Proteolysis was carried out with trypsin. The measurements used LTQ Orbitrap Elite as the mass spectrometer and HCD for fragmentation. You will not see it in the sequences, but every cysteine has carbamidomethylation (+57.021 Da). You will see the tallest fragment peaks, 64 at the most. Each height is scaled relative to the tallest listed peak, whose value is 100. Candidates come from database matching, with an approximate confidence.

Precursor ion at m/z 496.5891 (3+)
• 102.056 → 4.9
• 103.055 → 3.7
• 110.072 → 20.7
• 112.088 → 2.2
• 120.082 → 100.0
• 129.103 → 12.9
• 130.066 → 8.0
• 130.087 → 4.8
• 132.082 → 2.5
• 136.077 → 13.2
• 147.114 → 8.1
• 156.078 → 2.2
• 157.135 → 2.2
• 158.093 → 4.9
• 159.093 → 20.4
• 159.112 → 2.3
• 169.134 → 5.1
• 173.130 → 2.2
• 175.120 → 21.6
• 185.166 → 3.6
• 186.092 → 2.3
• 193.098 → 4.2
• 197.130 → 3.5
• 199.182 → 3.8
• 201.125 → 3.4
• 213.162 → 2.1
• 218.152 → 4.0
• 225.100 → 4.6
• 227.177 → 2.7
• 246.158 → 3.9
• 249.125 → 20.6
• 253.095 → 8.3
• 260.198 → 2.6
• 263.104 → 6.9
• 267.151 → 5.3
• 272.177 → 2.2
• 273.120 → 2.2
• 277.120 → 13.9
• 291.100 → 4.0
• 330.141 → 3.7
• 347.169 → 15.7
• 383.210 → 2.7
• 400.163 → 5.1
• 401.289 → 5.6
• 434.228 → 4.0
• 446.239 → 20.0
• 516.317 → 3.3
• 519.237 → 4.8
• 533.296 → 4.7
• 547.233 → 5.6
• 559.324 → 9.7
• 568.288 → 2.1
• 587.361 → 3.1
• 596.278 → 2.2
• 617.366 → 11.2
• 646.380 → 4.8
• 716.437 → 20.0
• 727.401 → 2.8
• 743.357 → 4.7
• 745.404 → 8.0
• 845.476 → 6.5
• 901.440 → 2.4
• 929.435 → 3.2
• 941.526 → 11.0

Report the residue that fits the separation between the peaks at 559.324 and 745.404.
The spacing comes out at 186.080. That corresponds to tryptophan (W), residue mass 186.079.

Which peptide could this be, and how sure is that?
FFDHPVWLVGDR
How sure: 99%

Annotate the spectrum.
- imm(H), 110.072
- imm(R-NH3), 112.088
- imm(F), 120.082
- y(1)-NH3, 158.093
- imm(W), 159.093
- internal PV-CO, 169.134
- y(1), 175.120
- internal LV-CO, 185.166
- internal PV, 197.130
- internal LV, 213.162
- internal DH-CO, 225.100
- internal DH, 253.095
- internal FD, 263.104
- a(2), 267.151
- y(2)-NH3, 273.120
- y(3)-NH3, 330.141
- y(3), 347.169
- internal PVW, 383.210
- internal FDH, 400.163
- y(4), 446.239
- a(4), 519.237
- b(4), 547.233
- y(5), 559.324
- b(6), 743.357
- y(6), 745.404
- a(7), 901.440
- b(7), 929.435
- y(8), 941.526
Probably mixed in: FEVTDILR (2+, m/z 496.78): b(2) 277.120, y(3) 401.289, y(4) 516.317, y(5) 617.366, y(6) 716.437, y(7) 845.476